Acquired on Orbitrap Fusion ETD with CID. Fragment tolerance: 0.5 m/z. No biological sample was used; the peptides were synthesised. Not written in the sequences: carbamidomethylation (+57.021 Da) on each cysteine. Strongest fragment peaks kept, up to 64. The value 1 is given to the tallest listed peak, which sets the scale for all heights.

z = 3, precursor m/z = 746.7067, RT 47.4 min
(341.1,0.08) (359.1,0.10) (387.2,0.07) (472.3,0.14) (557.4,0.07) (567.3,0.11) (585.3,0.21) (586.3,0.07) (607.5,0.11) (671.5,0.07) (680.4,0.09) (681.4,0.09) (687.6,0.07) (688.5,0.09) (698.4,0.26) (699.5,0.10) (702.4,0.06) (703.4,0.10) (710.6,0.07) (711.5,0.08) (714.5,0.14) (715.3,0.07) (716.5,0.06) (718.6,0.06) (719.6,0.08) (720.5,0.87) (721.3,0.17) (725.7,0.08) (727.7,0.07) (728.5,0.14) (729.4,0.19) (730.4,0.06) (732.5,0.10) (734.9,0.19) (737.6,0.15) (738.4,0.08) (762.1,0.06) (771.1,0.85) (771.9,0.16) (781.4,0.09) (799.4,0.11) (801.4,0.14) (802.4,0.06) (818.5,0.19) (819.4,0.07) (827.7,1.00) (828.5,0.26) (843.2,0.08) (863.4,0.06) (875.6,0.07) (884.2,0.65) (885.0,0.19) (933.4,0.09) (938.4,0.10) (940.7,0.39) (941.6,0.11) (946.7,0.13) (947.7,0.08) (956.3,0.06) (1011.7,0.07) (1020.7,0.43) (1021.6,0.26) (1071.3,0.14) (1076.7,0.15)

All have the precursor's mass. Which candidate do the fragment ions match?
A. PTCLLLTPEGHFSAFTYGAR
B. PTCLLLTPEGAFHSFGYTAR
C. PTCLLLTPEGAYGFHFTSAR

It's B: PTCLLLTPEGAFHSFGYTAR. Matching the b and y ions to the spectrum gives 17 for A, 20 for B and 15 for C.

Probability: 99%
Peak identities: 567.3 y_5; 801.4 y_7; 938.4 y_8; 607.5 y_11²⁺; 720.5 y_13²⁺; 771.1 y_14²⁺; 827.7 y_15²⁺; 884.2 y_16²⁺; 940.7 y_17²⁺; 1020.7 y_18²⁺; 1071.3 y_19²⁺; 359.1 b_3; 472.3 b_4; 585.3 b_5; 698.4 b_6; 799.4 b_7; 719.6 b_13²⁺; 946.7 b_17²⁺; 818.5 y_15-H2O²⁺; 341.1 b_3-H2O; 680.4 b_6-H2O; 781.4 b_7-H2O; 710.6 b_13-H2O²⁺; 714.5 y_6 or y_19³⁺; 586.3 b_5 isotope; 699.5 b_6 isotope; 802.4 y_7 isotope